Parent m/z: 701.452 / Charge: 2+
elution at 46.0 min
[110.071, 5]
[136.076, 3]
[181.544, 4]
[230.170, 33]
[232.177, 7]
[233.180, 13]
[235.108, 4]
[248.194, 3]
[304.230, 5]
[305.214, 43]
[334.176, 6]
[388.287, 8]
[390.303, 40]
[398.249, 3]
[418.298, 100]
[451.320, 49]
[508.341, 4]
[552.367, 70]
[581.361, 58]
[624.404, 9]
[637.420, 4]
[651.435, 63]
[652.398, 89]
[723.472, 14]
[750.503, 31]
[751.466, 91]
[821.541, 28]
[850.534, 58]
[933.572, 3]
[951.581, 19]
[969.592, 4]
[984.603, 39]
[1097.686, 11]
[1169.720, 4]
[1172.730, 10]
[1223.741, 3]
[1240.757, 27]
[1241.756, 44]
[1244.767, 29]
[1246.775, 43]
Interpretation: [TMTpro]-LYAVVTK[TMTpro] 0.99
Source protein: Tyrosine-protein kinase Lyn (Lyn, P25911) | Precursor neutral mass: 1400.889 Da
Identified fragments: 136.076 immonium Y, 235.108 internal YA, 305.214 cleaved tag, 334.176 internal YAV, 390.303 a1, 418.298 b1, 451.320 y1, 552.367 y2, 581.361 b2, 624.404 a3, 651.435 y3, 652.398 b3, 723.472 a4, 750.503 y4, 751.466 b4, 821.541 y5, 850.534 b5, 933.572 b6-H2O, 951.581 b6, 984.603 y6

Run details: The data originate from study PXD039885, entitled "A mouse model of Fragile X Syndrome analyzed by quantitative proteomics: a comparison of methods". organism=Mus musculus. Sample conditions: material: cerebellum; tmt mix: wild type and Fmr1 knockout. Peptides were generated by digestion with trypsin. Acquisition: HCD on Orbitrap Eclipse.